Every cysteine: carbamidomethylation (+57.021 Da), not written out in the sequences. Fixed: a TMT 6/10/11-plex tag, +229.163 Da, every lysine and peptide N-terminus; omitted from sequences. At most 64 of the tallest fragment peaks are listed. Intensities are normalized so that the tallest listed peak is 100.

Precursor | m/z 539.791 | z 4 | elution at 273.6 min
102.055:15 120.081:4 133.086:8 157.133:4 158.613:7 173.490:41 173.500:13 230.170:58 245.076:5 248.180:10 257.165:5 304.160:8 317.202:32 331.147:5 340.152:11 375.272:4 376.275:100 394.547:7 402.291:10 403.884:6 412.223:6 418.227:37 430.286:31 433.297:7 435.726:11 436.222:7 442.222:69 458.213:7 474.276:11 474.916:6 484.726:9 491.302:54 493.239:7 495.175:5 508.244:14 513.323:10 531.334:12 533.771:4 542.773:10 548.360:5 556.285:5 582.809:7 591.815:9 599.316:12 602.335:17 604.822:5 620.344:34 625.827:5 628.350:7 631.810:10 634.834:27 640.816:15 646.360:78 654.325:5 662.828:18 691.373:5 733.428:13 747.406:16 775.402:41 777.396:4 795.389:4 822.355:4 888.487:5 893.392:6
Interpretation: SLTDELALVDVLEDK and a calcium ion in place of two protons (+37.947 Da), position not fixed by the fragments (probable, 90%)
Neutral mass: 2155.135 Da
Peak assignments:
imm E 102.06
intact tag 230.17
int DE 245.08
b1+ 317.20
y1+ 376.28
a2+ 402.29
b2+ 430.29
y2-NH3+ 474.28
y6-NH3++ 484.73
y2+ 491.30
y6++ 493.24
int D[+37.9469]VLE 495.18
b3-H2O+ 513.32
b3+ 531.33
y7-H2O++ 533.77
y7++ 542.77
y8++ 599.32
y3-H2O+ 602.34
y3+ 620.34
y9-H2O++ 625.83
b4-H2O+ 628.35
y9++ 634.83
b4+ 646.36
y10++ 691.37
y4+ 733.43
a5+ 747.41
b5+ 775.40
b6+ 888.49

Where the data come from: The sample originates from Sus scrofa domesticus. Sample conditions: strain: Large White; material: myocardial tissue. Peptides were generated by digestion with trypsin. The mass spectrometer used was Orbitrap Fusion, with HCD as the fragmentation method.